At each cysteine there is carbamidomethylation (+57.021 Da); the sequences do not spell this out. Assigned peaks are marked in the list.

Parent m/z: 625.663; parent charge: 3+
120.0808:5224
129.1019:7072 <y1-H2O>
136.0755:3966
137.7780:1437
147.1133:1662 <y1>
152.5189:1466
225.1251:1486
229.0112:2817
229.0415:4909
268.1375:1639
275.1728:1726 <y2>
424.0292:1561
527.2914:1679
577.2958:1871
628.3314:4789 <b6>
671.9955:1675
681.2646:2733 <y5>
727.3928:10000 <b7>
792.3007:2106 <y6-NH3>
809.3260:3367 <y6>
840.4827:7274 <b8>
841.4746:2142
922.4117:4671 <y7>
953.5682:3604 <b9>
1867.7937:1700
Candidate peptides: {"KSDPSIVLLLQCDMQK": "99%"}
PTMs: only the fixed ones
Theoretical neutral mass: 1873.9642 Da
Precursor neutral mass: 1873.967 Da
Residues the ladder does not order: K1-I6, C12-M14

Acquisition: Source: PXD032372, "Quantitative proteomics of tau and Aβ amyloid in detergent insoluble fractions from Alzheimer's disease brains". The sample analysed here came from Homo sapiens. Conditions of this sample: material: frontal cortex; clinical group: Alzheimer's disease. Cleaved with Lys-N. The instrument was Orbitrap Eclipse, and the fragmentation method was HCD.